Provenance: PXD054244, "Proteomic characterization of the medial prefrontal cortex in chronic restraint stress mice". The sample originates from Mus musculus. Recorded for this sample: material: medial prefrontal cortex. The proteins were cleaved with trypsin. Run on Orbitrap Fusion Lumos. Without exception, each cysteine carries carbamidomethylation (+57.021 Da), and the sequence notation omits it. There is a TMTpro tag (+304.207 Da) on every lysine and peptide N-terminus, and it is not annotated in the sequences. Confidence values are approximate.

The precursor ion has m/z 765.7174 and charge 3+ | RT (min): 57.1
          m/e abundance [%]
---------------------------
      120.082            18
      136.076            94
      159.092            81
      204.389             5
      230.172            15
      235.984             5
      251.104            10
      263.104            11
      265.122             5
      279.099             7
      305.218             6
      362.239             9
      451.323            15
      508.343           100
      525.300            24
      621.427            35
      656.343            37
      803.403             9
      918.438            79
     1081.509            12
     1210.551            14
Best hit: GYMFDYEYDWIGK (99%)
PTMs: only the fixed ones
Elemental formula: C97[13C]14H153N17[15N]4O29S
Calculated monoisotopic mass: 2294.1215 Da
Mass error: +3.9 ppm
Explained intensity: 95%
Backbone bonds with an ion: 10 of 12
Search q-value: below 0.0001
Species: Mus musculus
Observed mass: 2294.130 Da
Annotated peaks: imm. F at 120.082 | imm. Y at 136.076 | imm. W at 159.092 | int(DY-CO) at 251.104 | int(FD) at 263.104 | int(DY) at 279.099 | whole tag at 305.218 | b1 at 362.239 | y1 at 451.323 | y2 at 508.343 | b2 at 525.300 | y3 at 621.427 | b3 at 656.343 | b4 at 803.403 | b5 at 918.438 | b6 at 1081.509 | b7 at 1210.551